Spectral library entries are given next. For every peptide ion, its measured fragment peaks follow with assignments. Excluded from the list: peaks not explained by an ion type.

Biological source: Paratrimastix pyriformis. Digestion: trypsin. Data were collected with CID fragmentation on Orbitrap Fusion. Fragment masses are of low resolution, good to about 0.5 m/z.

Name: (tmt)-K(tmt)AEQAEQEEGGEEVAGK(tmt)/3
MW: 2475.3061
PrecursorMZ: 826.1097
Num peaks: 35
376.3 7 y1
394.4 5 b3 2+
433.3 34 y2
434.4 10 y2 13C
458.3 4 b4 2+
493.9 8 b5 2+
504.3 56 y3
505.4 14 y3 13C
558.6 22 b6 2+
587.4 4 b1
603.3 28 y4
604.4 13 y4 13C
608.4 4 y10-H2O 2+
622.5 33 b7 2+
686.8 30 b8 2+
732.4 30 y5
733.5 10 y5 13C
751.7 72 b9 2+
779.9 17 b10 2+
808.9 21 b11 2+
861.5 6 y6
862.6 4 y6 13C
873.4 63 b12 2+
918.5 11 y7
937.9 100 b13 2+
975.5 30 y8
976.5 22 y8 13C
987.3 93 b14 2+
1022.9 51 b15 2+
1104.7 13 y9
1105.6 9 y9 13C
1115.7 13 b6
1116.7 6 b6 13C
1233.7 7 y10
1234.8 6 y10 13C
Confidence: almost certain, 99%